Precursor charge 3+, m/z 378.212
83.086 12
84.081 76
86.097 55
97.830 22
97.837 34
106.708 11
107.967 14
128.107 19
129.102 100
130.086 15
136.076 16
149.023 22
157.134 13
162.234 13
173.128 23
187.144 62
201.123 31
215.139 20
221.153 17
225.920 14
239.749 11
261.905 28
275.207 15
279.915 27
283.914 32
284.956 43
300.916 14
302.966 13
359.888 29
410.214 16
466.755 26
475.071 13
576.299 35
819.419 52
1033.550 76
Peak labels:
| m/z | ion |
|---|---|
| 275.207 | y(2) +KK |
| 576.299 | y(5) +DGE |
| 819.419 | y(7) +DK |
| 410.214 | y(7)++ |
| 466.755 | y(8)++ +I |
| 1033.550 | y(9) +T |
| 201.123 | b(2) +VT |
| 129.102 | y(1)-H2O |
| 130.086 | y(1)-NH3 |
| 173.128 | a(2) |
| 84.081 | imm. K-NH3 |
| 86.097 | imm. L/I |
Ranked matches:
#1 VTIDKDGEKK (0.99)
Chemical formula: C48H85N13O18
Cleavages seen: 5 of 9
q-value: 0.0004
Residues the ladder does not order: D4-K5, D6-E8

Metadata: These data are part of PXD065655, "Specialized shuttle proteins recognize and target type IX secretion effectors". Origin (species): Flavobacterium johnsoniae. Sample details: strain: CJ1827 (streptomycin-resistant derivative of ATCC 17061); material: cell lysate; medium: Casitone Yeast Extract (CYE); extract: anti-GFP co-immunoprecipitation after DSSO cross-linking. The proteins were cleaved with trypsin. The instrument used was Q Exactive Plus. Fragment m/z values are singly charged equivalents where a charge could be assigned, and as recorded otherwise.